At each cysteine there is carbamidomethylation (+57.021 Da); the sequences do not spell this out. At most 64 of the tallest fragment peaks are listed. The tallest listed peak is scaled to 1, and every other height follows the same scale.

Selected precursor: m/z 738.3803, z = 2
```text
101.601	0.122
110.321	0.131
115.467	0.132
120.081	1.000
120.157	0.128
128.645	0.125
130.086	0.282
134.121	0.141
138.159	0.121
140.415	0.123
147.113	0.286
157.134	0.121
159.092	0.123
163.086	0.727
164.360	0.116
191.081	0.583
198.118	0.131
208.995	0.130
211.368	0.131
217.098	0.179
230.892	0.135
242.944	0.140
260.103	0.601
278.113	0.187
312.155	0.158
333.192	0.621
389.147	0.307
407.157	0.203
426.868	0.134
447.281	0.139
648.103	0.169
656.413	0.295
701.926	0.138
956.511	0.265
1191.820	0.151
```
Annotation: {"y1": 147.113, "y2": 333.192, "y5": 656.413, "y8": 956.511, "b1": 191.081, "b2": 278.113, "b3": 407.157, "y1-NH3": 130.086, "b2-H2O": 260.103, "b3-H2O": 389.147, "a1": 163.086, "immonium F": 120.081, "immonium W": 159.092}
Best match: (+43.01)-FSELANDPILWK - probable, 90%
Modified residues: carbamylation on the N-terminus; Calculated mass: 1474.7456 Da; Precursor error: +0.3 ppm; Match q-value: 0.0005; Source protein: F-box only protein 11 (FBXO11, Q86XK2); Residues: 186-197; Organism: Homo sapiens; Residues whose order the peaks leave open: A5-D7, P8-L10

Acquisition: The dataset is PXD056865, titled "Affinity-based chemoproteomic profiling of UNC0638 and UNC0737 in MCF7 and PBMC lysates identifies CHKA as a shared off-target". Organism of origin: Homo sapiens. Recorded for this sample: strain: MCF7; material: whole cell lysate; extract: affinity pull-down on immobilised UNC0965 (biotinylated UNC0638). Digested with trypsin. The mass spectrometer was Q Exactive. Peaks come from MaxQuant's processed lists, in which most multiply charged fragments are given as 1+.